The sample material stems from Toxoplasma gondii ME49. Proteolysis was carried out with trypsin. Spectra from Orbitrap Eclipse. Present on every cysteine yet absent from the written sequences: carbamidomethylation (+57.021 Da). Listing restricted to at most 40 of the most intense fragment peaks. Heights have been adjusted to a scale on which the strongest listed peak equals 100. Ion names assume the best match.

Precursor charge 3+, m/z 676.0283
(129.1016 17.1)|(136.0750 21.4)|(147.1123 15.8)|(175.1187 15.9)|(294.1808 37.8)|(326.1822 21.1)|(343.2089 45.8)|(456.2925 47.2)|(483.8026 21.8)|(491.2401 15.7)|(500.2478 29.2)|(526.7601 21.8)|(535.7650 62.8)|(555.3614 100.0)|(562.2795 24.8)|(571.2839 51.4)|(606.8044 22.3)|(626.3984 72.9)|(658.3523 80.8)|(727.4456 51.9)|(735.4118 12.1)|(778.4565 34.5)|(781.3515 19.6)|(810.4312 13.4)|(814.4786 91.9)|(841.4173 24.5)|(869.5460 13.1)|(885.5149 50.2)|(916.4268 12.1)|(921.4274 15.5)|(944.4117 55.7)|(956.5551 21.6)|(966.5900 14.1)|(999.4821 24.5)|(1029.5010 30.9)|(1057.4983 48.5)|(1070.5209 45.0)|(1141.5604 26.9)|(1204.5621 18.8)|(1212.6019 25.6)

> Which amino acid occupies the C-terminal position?
Arginine, written R.

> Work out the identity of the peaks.
175.12 (y1 +R); 343.21 (y3 +PA); 456.29 (y4 +L); 555.36 (y5 +V); 626.40 (y6 +A); 727.45 (y7 +T); 814.48 (y8 +S); 885.51 (y9 +A); 956.56 (y10 +A); 841.42 (b8); 999.48 (b10 +SA); 500.25 (b10(2+)); 1070.52 (b11 +A); 535.77 (b11(2+)); 1141.56 (b12 +A); 571.28 (b12(2+)); 1212.60 (b13 +A); 606.80 (b13(2+)); 326.18 (y3-17); 491.24 (b10-18(2+)); 526.76 (b11-18(2+)); 562.28 (b12-18(2+))

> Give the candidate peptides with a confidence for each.
1. GTDSQRPVSAAAASTAVLPAR | secure, 99%
Likely co-fragmented peptide: RAESYSSYIFK, charge 2, m/z 675.84; its peaks: 147.11 (y1); 294.18 (y2); 781.35 (b7); 944.41 (b8); 1057.50 (b9); 1204.56 (b10)